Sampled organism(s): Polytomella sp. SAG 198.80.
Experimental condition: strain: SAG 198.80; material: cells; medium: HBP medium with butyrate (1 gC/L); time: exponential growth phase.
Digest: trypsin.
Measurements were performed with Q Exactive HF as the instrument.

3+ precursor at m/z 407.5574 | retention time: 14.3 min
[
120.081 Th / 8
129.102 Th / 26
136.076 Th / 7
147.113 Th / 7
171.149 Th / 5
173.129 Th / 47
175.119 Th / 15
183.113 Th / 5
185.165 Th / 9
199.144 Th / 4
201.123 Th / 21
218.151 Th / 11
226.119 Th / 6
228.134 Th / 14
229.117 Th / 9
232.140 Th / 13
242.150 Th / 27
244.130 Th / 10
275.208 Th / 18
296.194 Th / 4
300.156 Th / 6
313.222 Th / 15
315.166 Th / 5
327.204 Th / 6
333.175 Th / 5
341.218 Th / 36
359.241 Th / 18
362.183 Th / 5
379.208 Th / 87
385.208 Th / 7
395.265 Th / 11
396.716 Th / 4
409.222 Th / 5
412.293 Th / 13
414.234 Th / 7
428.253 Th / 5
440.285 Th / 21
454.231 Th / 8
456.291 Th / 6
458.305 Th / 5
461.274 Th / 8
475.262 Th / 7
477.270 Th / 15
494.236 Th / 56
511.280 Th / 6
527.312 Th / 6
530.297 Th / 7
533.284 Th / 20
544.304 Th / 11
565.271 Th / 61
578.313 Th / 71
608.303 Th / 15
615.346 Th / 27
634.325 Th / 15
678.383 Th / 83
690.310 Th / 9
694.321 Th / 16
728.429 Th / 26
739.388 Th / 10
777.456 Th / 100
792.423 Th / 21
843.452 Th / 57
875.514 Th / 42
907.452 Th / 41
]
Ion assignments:
* 129.102 = y1-H2O
* 147.113 = y1
* 173.129 = a2
* 183.113 = b2-H2O
* 201.123 = b2
* 218.151 = y2
* 296.194 = b3-H2O
* 315.166 = y3-H2O
* 333.175 = y3
* 396.716 = y7++
* 454.231 = y8++
* 461.274 = y4
* 544.304 = y5-CH4SO
* 608.303 = y5
* 615.346 = y6-CH4SO
* 728.429 = y7-CH4SO
* 792.423 = y7
* 843.452 = y8-CH4SO
* 907.452 = y8
Match: TVIDLAM[+15.9949]KDAK
ID confidence: confident
Calculated monoisotopic mass: 1219.6482 Da; Intensity explained: 27%; Bond coverage: 8 of 10; Protein: Elongation factor Tu, chloroplastic (PPAR00522_LOCUS3207, A0A6U0UDS7); Location: 281-291; Precursor neutral mass: 1219.650 Da; Order not shown by the fragments: T1-V2, L5-A6